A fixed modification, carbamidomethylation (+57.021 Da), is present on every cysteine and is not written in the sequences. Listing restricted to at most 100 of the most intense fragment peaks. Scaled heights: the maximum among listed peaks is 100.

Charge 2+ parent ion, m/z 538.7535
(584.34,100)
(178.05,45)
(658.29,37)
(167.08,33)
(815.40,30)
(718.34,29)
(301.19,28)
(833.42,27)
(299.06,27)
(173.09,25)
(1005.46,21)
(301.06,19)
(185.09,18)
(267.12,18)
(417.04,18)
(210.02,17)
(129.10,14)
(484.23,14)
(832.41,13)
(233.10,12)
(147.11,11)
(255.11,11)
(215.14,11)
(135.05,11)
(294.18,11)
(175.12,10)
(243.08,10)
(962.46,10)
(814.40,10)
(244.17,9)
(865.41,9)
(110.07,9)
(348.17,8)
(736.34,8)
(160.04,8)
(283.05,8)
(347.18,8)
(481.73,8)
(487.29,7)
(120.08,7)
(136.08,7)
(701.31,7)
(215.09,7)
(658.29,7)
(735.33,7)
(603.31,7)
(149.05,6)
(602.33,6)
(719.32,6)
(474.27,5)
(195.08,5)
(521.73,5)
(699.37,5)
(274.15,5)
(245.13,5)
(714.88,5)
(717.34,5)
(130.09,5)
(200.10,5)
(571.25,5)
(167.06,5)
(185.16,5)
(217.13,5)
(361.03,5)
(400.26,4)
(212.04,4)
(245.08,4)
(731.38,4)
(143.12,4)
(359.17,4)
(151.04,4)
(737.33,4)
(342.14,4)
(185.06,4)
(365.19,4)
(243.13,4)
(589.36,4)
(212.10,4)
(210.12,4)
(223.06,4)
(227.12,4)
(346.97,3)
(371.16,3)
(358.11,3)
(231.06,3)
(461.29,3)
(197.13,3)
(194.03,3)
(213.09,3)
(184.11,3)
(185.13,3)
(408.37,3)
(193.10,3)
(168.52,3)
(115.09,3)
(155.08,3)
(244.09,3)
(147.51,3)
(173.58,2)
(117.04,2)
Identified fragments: 147.11 = y1 +K, 474.27 = y4 +AQQ, 603.31 = y5 +E, 718.34 = y6 +D, 865.41 = y7 +F, 962.46 = y8 +P, 481.73 = y8²⁺, 212.10 = b2 +NP, 359.17 = b3 +F, 129.10 = y1-H2O, 130.09 = y1-NH3, 701.31 = y6-NH3, 195.08 = b2-NH3, 342.14 = b3-NH3, 184.11 = a2, 120.08 = immonium F
Interpretation: NPFDEAQQK - 0.90
Modifications: none | Monoisotopic mass: 1075.4934 Da | Bond coverage: 6 of 8 | Precursor neutral mass: 1075.492 Da | Order not fixed by the main ion series: A6-Q8

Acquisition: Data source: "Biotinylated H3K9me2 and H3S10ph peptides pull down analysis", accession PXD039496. The specimen is from Mus musculus. Conditions of this sample: strain: EGFP-SSC cell line; material: spermatogonial stem cell lysate; treatment: H3K9me2 peptide bait; time: 48 h differentiation co-culture; extract: biotin-streptavidin peptide pull-down, on-bead digest. Proteolysis was carried out with trypsin. The instrument was Orbitrap Fusion Lumos. The peak lists were processed by MaxQuant, which moves fragments of known charge to their 1+ m/z.